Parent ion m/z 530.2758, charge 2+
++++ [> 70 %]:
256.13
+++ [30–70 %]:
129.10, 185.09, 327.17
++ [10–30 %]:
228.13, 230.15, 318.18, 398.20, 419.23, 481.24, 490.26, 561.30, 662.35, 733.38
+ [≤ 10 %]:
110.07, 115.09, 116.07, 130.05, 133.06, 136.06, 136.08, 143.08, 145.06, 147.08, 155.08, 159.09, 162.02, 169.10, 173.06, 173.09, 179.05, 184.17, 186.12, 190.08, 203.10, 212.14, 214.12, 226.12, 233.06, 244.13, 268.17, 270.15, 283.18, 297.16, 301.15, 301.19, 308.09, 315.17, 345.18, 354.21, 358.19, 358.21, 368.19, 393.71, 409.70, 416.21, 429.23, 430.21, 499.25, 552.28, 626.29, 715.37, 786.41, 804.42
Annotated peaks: y1 +N 133.06, y2 +G 190.08, y3 +K 318.18, y4 +T 419.23, y5 +A 490.26, y6 +A 561.30, y7 +T 662.35, y8 +A 733.38, y9 +A 804.42, b2 +[Acetyl]-AA 185.09, b3 +A 256.13, b4 +A 327.17, b5 +A 398.20, b6 +T 499.25, y2-17 173.06, y3-17 301.15, y8-18 715.37, y8-18^2+ 358.19, y9-18 786.41, y9-18^2+ 393.71, y10-18^2+ 429.23, b6-18 481.24, b7-18 552.28, a3 228.13, int(AA-28) 115.09, int(AA) 143.08, int(AT-18) 155.08, int(AT) 173.09, int(KG) 186.12, int(TK-18) 212.14, int(AAA) 214.12, int(AAT-18) 226.12, int(TK) 230.15, int(AAT) 244.13, int(ATK-18) 283.18, int(ATK) 301.19, int(AAAT) 315.17, int(TAAT) 345.18, int(ATKG) 358.21
Candidate sequences:
- [Acetyl]-AAAAATAATKGN, 0.99
PTMs: acetylation on the N-terminus | Backbone bonds with an ion: 10 of 11 | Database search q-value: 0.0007 | Source protein: Very-long-chain (3R)-3-hydroxyacyl-CoA dehydratase 2 (Hacd2, Q9D3B1) | Species: Mus musculus | Precursor neutral mass: 1058.537 Da

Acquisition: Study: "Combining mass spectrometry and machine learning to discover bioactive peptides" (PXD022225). The sample was prepared from Mus musculus. The workflow contained no protease digestion step. Fragmentation method: HCD.